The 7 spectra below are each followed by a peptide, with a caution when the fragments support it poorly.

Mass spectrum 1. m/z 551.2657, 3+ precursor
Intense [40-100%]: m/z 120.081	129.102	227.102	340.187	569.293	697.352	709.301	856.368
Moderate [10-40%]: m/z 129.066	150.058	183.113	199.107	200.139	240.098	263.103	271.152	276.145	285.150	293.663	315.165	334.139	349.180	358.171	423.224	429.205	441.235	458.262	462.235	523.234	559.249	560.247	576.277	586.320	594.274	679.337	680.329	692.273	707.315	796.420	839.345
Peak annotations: 150.058 -> y1+ +M | 523.234 -> y4+ +KNM | 594.274 -> y5+ +A | 709.301 -> y6+ +D | 856.368 -> y7+ +F | 227.102 -> b2+ +PE | 340.187 -> b3+ +L | 441.235 -> b4+ +T | 569.293 -> b5+ +Q | 697.352 -> b6+ +Q | 796.420 -> b7+ +V | 692.273 -> y6-NH3+ | 839.345 -> y7-NH3+ | 423.224 -> b4-H2O+ | 679.337 -> b6-H2O+ | 680.329 -> b6-NH3+ | 199.107 -> a2+ | 200.139 -> internal AK | 263.103 -> internal FD | 315.165 -> internal DAK | 334.139 -> internal FDA | 358.171 -> internal TQQ | 462.235 -> internal FDAK | 120.081 -> immonium F
Best candidate: PELTQQVFDAKNMM
Confidence in the match: 99%
Next best: none found
Chemical formula: C71H114N18O23S2
Error: +0.4 ppm
Backbone bonds with an ion: 10 of 13
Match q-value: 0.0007

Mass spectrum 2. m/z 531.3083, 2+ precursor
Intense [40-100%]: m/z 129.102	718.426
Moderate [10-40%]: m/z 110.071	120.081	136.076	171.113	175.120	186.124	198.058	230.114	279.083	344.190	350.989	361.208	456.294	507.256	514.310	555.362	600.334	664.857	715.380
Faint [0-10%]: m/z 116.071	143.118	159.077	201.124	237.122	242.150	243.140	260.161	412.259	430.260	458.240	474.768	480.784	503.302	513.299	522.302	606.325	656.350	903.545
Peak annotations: 456.294 -> y4+ | 555.362 -> y5+ +V | 718.426 -> y6+ +Y | 903.545 -> y8+ +GK | 480.784 -> y9++ +G | 159.077 -> b2+ +TG | 344.190 -> b4+ +GK | 507.256 -> b5+ +Y | 606.325 -> b6+ +V | 522.302 -> prec-H2O++ | 136.076 -> immonium Y
Best candidate: TGGKYVPRAI
Confidence in the match: 99%
Next best: none found
Chemical formula: C48H80N14O13
Error: -0.8 ppm
Backbone bonds with an ion: 5 of 9
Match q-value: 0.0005

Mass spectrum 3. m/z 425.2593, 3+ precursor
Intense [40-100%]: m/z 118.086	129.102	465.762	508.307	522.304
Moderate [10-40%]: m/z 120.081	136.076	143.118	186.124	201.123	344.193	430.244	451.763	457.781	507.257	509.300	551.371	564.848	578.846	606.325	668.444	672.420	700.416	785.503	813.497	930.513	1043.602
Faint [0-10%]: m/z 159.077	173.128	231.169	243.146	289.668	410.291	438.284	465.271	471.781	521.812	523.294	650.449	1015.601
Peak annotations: 118.086 -> y1+ +V | 231.169 -> y2+ +L | 668.444 -> y6+ | 159.077 -> b2+ +TG | 344.193 -> b4+ +GK | 507.257 -> b5+ +Y | 606.325 -> b6+ +V | 430.244 -> b8++ +PR | 930.513 -> b9+ +A | 465.762 -> b9++ | 1043.602 -> b10+ +I | 522.304 -> b10++ | 578.846 -> b11++ +L | 1015.601 -> a10+ | 186.124 -> internal GK | 243.146 -> internal GGK | 438.284 -> internal PRAI | 136.076 -> immonium Y
Best candidate: TGGKYVPRAILV
Confidence in the match: 99%
Next best: none found
Chemical formula: C59H100N16O15
Error: +0.5 ppm
Backbone bonds with an ion: 8 of 11
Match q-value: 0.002

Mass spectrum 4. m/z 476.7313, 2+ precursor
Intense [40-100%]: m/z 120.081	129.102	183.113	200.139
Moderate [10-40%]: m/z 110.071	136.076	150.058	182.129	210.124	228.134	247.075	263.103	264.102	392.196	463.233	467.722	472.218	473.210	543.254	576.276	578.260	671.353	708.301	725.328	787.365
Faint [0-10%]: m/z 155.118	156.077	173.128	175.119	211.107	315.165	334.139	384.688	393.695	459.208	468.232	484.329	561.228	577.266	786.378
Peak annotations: 150.058 -> y1+ +M | 264.102 -> y2+ +N | 392.196 -> y3+ +K | 463.233 -> y4+ +A | 578.260 -> y5+ +D | 725.328 -> y6+ +F | 228.134 -> b2+ +QV | 247.075 -> y2-NH3+ | 708.301 -> y6-NH3+ | 210.124 -> b2-H2O+ | 211.107 -> b2-NH3+ | 472.218 -> b4-H2O+ | 543.254 -> b5-H2O+ | 671.353 -> b6-H2O+ | 786.378 -> b7-NH3+ | 393.695 -> b7-NH3++ | 200.139 -> a2+ | 467.722 -> prec-H2O++ | 263.103 -> internal FD | 315.165 -> internal DAK | 334.139 -> internal FDA | 120.081 -> immonium F
Best candidate: QVFDAKNM
Confidence in the match: 99%
Next best: none found
Chemical formula: C41H65N11O13S
Error: -0.4 ppm
Backbone bonds with an ion: 6 of 7
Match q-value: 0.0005

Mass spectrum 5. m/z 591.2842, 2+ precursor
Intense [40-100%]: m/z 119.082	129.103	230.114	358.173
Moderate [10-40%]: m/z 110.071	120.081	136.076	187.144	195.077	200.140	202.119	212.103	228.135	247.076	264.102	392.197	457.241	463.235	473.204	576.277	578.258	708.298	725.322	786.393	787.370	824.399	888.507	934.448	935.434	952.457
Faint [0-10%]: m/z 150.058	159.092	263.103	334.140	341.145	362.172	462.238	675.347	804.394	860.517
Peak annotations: 150.058 -> y1+ +M | 264.102 -> y2+ +N | 392.197 -> y3+ +K | 463.235 -> y4+ +A | 578.258 -> y5+ +D | 824.399 -> y7+ +VF | 952.457 -> y8+ +Q | 230.114 -> b2+ +TQ | 358.173 -> b3+ +Q | 457.241 -> b4+ +V | 247.076 -> y2-NH3+ | 708.298 -> y6-NH3+ | 934.448 -> y8-H2O+ | 935.434 -> y8-NH3+ | 212.103 -> b2-H2O+ | 341.145 -> b3-NH3+ | 202.119 -> a2+ | 200.140 -> internal AK | 228.135 -> internal QV | 263.103 -> internal FD | 334.140 -> internal FDA | 362.172 -> internal VFD | 462.238 -> internal FDAK | 120.081 -> immonium F
Best candidate: TQQVFDAKNM
Confidence in the match: 99%
Next best: none found
Chemical formula: C50H80N14O17S
Error: -0.7 ppm
Backbone bonds with an ion: 8 of 9
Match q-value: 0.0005

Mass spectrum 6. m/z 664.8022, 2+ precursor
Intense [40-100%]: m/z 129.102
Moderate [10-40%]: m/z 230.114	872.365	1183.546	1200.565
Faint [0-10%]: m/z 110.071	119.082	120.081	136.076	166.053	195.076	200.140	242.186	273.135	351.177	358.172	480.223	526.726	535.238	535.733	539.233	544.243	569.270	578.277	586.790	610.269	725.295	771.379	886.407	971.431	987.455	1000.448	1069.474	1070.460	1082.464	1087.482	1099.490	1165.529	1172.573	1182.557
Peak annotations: 166.053 -> y1+ +M[Oxidation] | 539.233 -> y4+ +KNM | 610.269 -> y5+ +A | 725.295 -> y6+ +D | 872.365 -> y7+ +F | 971.431 -> y8+ +V | 1099.490 -> y9+ +Q | 230.114 -> b2+ +TQ | 358.172 -> b3+ +Q | 1082.464 -> y9-NH3+ | 120.081 -> immonium F
Best candidate: TQQVFDAKNMM[Oxidation]
Confidence in the match: 60%
Next best: TQQVFDAKNM[Oxidation]M (confidence 40%)
The doubt is over which residue is modified.

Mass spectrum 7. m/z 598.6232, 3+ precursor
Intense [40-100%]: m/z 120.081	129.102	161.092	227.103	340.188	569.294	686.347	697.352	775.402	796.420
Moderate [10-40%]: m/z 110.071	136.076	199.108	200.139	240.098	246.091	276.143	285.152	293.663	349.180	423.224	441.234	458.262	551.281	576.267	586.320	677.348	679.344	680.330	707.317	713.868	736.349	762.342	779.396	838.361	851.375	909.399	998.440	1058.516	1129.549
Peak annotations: 161.092 -> y2+ +AA | 736.349 -> y7+ | 851.375 -> y8+ +D | 998.440 -> y9+ +F | 227.103 -> b2+ +PE | 340.188 -> b3+ +L | 441.234 -> b4+ +T | 569.294 -> b5+ +Q | 697.352 -> b6+ +Q | 796.420 -> b7+ +V | 1058.516 -> b9+ +FD | 1129.549 -> b10+ +A | 686.347 -> b12++ +KN | 423.224 -> b4-H2O+ | 551.281 -> b5-H2O+ | 679.344 -> b6-H2O+ | 680.330 -> b6-NH3+ | 779.396 -> b7-NH3+ | 677.348 -> b12-H2O++ | 199.108 -> a2+ | 200.139 -> internal AK | 246.091 -> internal NM | 120.081 -> immonium F
Best candidate: PELTQQVFDAKNMMAA
Confidence in the match: 99%
Next best: none found
Chemical formula: C77H124N20O25S2
Error: -0.6 ppm
Backbone bonds with an ion: 11 of 15
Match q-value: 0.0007

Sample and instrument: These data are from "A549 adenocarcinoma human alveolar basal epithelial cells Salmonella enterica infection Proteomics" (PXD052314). Species in the dataset: Escherichia coli and Homo sapiens. Sample conditions: strain: A549; material: cells. Protease: none. Run on Orbitrap Exploris 480, fragmented with HCD.